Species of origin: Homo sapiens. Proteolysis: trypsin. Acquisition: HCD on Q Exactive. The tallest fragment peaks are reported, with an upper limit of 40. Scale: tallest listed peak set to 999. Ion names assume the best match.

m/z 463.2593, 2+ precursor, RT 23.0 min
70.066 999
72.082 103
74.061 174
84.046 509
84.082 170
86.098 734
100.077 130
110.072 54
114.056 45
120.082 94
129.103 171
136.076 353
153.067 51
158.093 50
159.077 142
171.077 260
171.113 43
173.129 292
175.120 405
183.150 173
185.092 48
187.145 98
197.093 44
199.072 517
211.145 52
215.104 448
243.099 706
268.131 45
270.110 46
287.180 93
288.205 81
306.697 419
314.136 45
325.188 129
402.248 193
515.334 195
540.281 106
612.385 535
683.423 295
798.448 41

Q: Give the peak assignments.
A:
y1 175.120
y2 288.205
y3 402.248
y4 515.334
y5 612.385
y5 2+ 306.697
y6 683.423
y7 798.448
b2 243.099
b3 314.136
y1-NH3 158.093
a1 100.077
a2 215.104
int. PL-CO 183.150
int. PL 211.145
int. PLN 325.188
imm. P 70.066
imm. T 74.061
imm. L/I 86.098

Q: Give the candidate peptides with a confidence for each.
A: (+26)-TDAPLNIR
Confidence in the match: good

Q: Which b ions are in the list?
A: b2 and b3.

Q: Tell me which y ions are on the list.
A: y1, y2, y3, y4, y5, y6 and y7.

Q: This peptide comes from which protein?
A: Heat shock protein 75 kDa, mitochondrial (TRAP1, Q12931), residues 333 to 340.